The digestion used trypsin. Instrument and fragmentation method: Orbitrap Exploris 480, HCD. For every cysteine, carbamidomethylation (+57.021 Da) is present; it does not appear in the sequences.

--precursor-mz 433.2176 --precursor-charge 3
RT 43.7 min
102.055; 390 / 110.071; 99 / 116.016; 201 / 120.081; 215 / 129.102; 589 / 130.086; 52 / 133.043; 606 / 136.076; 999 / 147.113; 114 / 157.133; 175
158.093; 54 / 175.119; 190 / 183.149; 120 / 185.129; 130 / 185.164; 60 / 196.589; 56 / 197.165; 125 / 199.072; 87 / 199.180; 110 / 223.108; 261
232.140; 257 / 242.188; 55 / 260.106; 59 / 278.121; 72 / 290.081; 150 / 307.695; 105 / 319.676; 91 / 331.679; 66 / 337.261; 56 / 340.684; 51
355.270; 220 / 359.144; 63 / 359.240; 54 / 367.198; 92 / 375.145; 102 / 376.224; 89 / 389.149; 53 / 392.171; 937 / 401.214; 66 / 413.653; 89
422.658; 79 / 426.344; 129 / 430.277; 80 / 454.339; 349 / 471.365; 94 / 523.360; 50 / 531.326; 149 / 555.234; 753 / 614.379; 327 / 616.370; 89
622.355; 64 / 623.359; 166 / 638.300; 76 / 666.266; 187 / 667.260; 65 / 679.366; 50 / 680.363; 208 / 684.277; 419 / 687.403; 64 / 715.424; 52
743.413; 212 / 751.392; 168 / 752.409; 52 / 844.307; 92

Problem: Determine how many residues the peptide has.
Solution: Residues: 10.

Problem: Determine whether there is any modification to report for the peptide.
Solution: None.

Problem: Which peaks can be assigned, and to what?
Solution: 175.119 -> y1; 232.140 -> y2; 392.171 -> y3; 196.589 -> y3²⁺; 555.234 -> y4; 278.121 -> y4²⁺; 684.277 -> y5; 844.307 -> y6; 422.658 -> y6²⁺; 242.188 -> b2; 355.270 -> b3; 454.339 -> b4; 743.413 -> b6; 158.093 -> y1-NH3; 375.145 -> y3-NH3; 666.266 -> y5-H2O; 413.653 -> y6-H2O²⁺; 337.261 -> b3-H2O; 426.344 -> a4; 260.106 -> internal VC; 290.081 -> internal CE; 389.149 -> internal VCE; 102.055 -> Imm-E; 133.043 -> Imm-C(cam); 136.076 -> Imm-Y

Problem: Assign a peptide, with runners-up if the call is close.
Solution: KIIVCEYCGR (near certain, 99%)

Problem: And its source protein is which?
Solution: C4-type zinc ribbon domain-containing protein (B5F32_08780, A0A173RYM5, Parabacteroides distasonis), residues 233 to 242; the same sequence is also encoded elsewhere (other genes: 6).

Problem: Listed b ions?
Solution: b2, b3, b4 and b6.

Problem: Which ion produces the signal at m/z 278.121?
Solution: The identity of the m/z 278.121 peak is y4²⁺: the last 4 residues (YCGR), charge 2+.

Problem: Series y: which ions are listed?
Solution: y1, y2, y3, y4, y5 and y6.